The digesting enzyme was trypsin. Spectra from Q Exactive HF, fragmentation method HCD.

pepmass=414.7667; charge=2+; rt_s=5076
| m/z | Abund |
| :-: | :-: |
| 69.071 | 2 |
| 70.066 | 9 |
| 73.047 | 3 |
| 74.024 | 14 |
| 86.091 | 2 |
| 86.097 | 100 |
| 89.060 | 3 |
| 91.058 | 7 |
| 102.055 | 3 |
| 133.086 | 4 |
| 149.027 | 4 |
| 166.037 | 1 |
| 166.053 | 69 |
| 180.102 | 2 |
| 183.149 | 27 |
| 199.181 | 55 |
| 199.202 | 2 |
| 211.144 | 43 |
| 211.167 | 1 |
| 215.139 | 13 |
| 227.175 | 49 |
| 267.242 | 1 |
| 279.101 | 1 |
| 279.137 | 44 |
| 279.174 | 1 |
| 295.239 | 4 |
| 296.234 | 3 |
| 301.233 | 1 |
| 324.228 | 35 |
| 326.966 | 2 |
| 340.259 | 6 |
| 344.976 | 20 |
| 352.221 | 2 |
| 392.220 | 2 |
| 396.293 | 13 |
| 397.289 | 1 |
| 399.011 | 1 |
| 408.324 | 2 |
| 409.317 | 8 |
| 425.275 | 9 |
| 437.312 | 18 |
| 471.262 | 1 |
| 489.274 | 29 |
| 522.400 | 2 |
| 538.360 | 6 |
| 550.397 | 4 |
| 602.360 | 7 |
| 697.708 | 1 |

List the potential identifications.
LLIPILM[Oxidation]
Est. probability: 0.99
Competing matches: nothing close

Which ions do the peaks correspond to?
70.07 immonium P, 86.10 immonium L/I, 102.06 y(1)-CH4SO, 166.05 y(1), 183.15 internal IP-CO, 199.18 a(2), 211.14 internal IP, 215.14 y(2)-CH4SO, 227.18 b(2), 279.14 y(2), 324.23 internal LIP, 340.26 b(3), 392.22 y(3), 409.32 a(4), 425.28 y(4)-CH4SO, 437.31 b(4), 471.26 y(4)-H2O, 489.27 y(4), 522.40 a(5), 538.36 y(5)-CH4SO, 550.40 b(5), 602.36 y(5)

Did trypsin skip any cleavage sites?
None.

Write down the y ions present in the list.
y1, y2, y3, y4 and y5.